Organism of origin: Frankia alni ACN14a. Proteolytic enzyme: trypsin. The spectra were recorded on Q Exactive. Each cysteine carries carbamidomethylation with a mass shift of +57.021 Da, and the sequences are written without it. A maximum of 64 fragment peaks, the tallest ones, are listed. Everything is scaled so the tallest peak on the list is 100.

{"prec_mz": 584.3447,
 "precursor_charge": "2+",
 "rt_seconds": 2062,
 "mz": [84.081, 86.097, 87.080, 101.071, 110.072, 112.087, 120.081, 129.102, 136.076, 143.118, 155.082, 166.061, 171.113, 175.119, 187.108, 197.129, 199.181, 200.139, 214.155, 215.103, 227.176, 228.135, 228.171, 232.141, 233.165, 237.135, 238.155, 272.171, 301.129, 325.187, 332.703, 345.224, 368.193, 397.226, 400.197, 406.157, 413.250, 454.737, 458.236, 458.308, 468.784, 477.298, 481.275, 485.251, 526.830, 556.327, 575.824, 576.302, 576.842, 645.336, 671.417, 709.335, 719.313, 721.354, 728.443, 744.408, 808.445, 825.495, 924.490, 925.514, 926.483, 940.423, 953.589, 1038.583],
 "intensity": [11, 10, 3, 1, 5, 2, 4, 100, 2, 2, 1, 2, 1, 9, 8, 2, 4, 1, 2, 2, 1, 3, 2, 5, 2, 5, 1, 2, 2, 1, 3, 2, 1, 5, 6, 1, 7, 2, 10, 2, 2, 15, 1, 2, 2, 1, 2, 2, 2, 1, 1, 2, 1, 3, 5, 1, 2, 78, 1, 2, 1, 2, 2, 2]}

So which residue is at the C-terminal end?
Arginine, R.

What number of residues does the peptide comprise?
A total of 11 residues.

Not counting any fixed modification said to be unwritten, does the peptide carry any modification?
No modification to report.

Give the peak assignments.
- y1, 175.119
- y2, 232.141
- y3, 345.224
- y4, 458.308
- y6, 671.417
- y7, 728.443
- y8, 825.495
- y8++, 413.250
- y9, 953.589
- y9++, 477.298
- y10++, 526.830
- b2, 215.103
- b9++, 468.784
- b3-H2O, 325.187
- a2, 187.108
- int. LG-CO, 143.118
- int. PG, 155.082
- int. LG, 171.113
- int. LL-CO, 199.181
- int. LL, 227.176
- int. VK, 228.171
- int. PGNV, 368.193
- int. PGNVL, 481.275
- Imm-K-NH3, 84.081
- Imm-L/I, 86.097
- Imm-R-NH3, 112.087

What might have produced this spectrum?
DVKPGNVLLGR (confidence 99%)